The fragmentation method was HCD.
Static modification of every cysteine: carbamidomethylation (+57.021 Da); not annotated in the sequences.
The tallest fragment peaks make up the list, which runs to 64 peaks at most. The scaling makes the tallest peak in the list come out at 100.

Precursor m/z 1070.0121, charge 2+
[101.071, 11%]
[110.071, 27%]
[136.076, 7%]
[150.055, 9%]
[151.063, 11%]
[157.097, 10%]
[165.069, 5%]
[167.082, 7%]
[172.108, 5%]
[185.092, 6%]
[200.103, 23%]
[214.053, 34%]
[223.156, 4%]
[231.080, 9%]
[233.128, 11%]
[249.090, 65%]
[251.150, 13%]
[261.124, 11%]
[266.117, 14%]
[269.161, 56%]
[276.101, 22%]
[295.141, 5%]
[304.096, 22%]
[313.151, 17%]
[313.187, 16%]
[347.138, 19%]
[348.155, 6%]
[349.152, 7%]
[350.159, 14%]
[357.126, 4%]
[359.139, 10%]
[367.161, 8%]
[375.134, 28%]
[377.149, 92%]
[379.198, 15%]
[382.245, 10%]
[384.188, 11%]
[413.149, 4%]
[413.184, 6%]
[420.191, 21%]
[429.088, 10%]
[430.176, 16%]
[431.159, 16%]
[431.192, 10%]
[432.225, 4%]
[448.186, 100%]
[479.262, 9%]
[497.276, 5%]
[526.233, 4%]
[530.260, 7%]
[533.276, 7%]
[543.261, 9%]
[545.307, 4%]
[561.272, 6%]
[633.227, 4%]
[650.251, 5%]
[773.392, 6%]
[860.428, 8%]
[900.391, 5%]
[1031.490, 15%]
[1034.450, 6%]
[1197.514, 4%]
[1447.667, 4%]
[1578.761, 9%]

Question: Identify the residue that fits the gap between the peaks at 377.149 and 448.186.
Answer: A difference of 71.037 is observed; it matches alanine (A), residue mass 71.037.

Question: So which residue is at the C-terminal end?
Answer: Residue: leucine or isoleucine (L/I).

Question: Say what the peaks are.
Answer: 101.07 = imm. Q | 110.07 = imm. H | 136.08 = imm. Y | 157.10 = internal-VG | 172.11 = internal-QA-28 | 185.09 = b2-64 | 200.10 = internal-QA | 231.08 = b2-18 | 233.13 = internal-PY-28 | 249.09 = b2 | 251.15 = y2-18 | 261.12 = internal-PY | 269.16 = y2 | 276.10 = internal-M[+15.9949]Q | 313.15 = b3-64 | 313.19 = internal-QAL | 347.14 = internal-M[+15.9949]QA | 348.16 = internal-PYS | 349.15 = a3 | 359.14 = b3-18 | 377.15 = b3 | 382.25 = y3 | 384.19 = b4-64 | 420.19 = a4 | 430.18 = b4-18 | 431.16 = b4-17 | 448.19 = b4 | 497.28 = b5-64 | 533.28 = a5 | 543.26 = b5-18 | 545.31 = y4 | 561.27 = b5 | 773.39 = y6 | 860.43 = y7 | 1031.49 = y9 | 1578.76 = y14

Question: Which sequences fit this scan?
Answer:
1) TM[+15.9949]QALPYSTVGNSNNYLHL: 99%

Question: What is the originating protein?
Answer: Complement C3 (C3, P01024), residues 440 to 458.